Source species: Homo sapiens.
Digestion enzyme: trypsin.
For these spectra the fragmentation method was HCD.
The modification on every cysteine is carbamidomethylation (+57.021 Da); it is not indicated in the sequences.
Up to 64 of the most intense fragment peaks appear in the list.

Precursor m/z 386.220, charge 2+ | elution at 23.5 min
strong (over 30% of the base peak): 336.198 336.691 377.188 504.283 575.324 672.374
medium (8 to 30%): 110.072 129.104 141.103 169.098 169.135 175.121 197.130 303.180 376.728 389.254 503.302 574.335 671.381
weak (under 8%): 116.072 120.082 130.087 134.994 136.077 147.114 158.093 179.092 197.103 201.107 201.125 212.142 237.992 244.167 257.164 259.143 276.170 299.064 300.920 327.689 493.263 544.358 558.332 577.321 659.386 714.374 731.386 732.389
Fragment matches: 141.103 is internal PA-CO; 158.093 is y1-NH3; 169.098 is internal PA; 169.135 is a2; 175.121 is y1; 197.130 is b2; 259.143 is y2-NH3; 276.170 is y2; 327.689 is y6-H2O++; 336.691 is y6++; 389.254 is y3; 504.283 is y4; 575.324 is y5; 672.374 is y6
Hits:
1) VPAN(+0.98)ITR | 0.90
Modifications: deamidation on N4
Chemical formula: C33H58N10O11
Calculated monoisotopic mass: 770.4287 Da
Intensity explained: 58%
Cleavages seen: 6 of 6
From protein: Epidermal growth factor receptor kinase substrate 8 (EPS8, Q12929)
Residues: 650-656
Neutral mass: 770.425 Da